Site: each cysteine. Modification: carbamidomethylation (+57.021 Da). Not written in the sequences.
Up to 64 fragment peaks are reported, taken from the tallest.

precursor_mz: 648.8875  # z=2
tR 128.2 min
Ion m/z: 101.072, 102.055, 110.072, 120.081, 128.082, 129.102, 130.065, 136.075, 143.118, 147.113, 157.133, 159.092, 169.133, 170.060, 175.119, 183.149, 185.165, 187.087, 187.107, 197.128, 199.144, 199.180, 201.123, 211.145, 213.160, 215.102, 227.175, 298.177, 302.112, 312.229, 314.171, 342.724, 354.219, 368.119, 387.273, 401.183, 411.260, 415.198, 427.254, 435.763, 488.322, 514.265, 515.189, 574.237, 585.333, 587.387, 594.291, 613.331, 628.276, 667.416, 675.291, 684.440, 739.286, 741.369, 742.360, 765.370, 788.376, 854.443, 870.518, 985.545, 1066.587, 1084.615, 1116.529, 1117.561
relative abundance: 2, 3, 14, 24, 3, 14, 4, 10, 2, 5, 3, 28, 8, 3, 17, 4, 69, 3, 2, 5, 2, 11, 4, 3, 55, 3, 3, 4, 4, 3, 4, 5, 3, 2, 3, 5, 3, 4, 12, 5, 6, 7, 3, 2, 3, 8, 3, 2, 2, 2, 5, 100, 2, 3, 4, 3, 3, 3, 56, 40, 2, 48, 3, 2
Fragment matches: {"175.12": "y1", "387.27": "y3", "488.32": "y4", "587.39": "y5", "684.44": "y6", "342.72": "y6^2", "870.52": "y7", "435.76": "y7^2", "985.55": "y8", "1084.62": "y9", "213.16": "b2", "312.23": "b3", "427.25": "b4", "613.33": "b5", "667.42": "y6-NH3", "185.17": "a2", "169.13": "internal PV-CO", "187.11": "internal VD-CO", "197.13": "internal PV", "199.14": "internal VV", "201.12": "internal VT", "215.10": "internal VD", "298.18": "internal PVT", "302.11": "internal DW", "314.17": "internal VVD", "401.18": "internal VDW", "411.26": "internal PVTL", "159.09": "immonium W"}
First choice: LVVDWPVTLVR
P(correct): 99%
Share of listed intensity explained: 75%
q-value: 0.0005
Taxon: Mus musculus
Precursor neutral mass: 1295.760 Da
Termini: one end was not made by the enzyme
Stretches of unproven order: L1-V2, L9-V10

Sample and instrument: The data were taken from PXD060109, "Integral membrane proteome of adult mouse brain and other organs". The sample comes from Mus musculus. Recorded for this sample: genotype: wild type; material: heart; extract: integral membrane fraction (carbonate-extracted); time: adult. enzyme=trypsin.